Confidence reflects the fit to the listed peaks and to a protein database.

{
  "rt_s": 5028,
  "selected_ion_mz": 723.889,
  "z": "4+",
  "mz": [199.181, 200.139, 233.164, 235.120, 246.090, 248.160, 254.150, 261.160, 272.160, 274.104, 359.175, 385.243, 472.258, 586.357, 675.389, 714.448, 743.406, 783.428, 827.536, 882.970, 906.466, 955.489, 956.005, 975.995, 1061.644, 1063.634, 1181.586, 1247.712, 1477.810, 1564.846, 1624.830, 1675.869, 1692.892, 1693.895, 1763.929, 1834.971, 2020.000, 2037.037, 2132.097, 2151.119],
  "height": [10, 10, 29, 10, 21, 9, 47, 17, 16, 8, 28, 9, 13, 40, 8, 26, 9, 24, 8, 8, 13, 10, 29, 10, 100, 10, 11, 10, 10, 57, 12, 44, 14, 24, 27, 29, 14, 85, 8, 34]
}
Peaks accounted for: 1061.64 -> y9+, 2037.04 -> y18+, 1564.85 -> y13+, 254.15 -> b3-H2O+, 1675.87 -> y14-NH3+, 586.36 -> y5+, 1834.97 -> y16+, 359.18 -> IMN internal, 1763.93 -> y15+, 714.45 -> y6+, 1693.90 -> y14+ isotope, 246.09 -> MN internal, 272.16 -> b3+, 1692.89 -> y14+, 2020.00 -> y18-NH3+, 472.26 -> IIMN internal, 235.12 -> PH internal, 1247.71 -> y10+, 1477.81 -> y12+, 385.24 -> b4+, 743.41 -> b7+, 248.16 -> y2+, 2132.10 -> y19-H2O+, 274.10 -> SDA internal, 827.54 -> y7+
Best match: GTIIMNLLSDAAQSETWPHIKPQITK, probability 0.99
Modified residues: none | Monoisotopic mass: 2891.5215 Da | Bond coverage: 15 of 25 | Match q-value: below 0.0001 | Source protein: Ketol-acid reductoisomerase, mitochondrial (SMACR_03111, A0A8S8ZUD5) | Residues: 143-168 | Taxon: Sordaria macrospora | Observed mass: 2891.527 Da | Residues the ladder does not order: G1-I3, M5-L7, S9-D10, E15-T16, P18-H19, P22-I24, T25-K26

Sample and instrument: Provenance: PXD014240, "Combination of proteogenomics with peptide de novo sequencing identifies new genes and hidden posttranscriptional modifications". The sample originates from Sordaria macrospora. Conditions of this sample: strain: R19027 (wild type); genotype: wild type; genome: PRJNA391581; material: mycelium; time: 7 days; medium: BMM liquid medium; method: trypsin digestion, pH 8. The sample was digested using trypsin.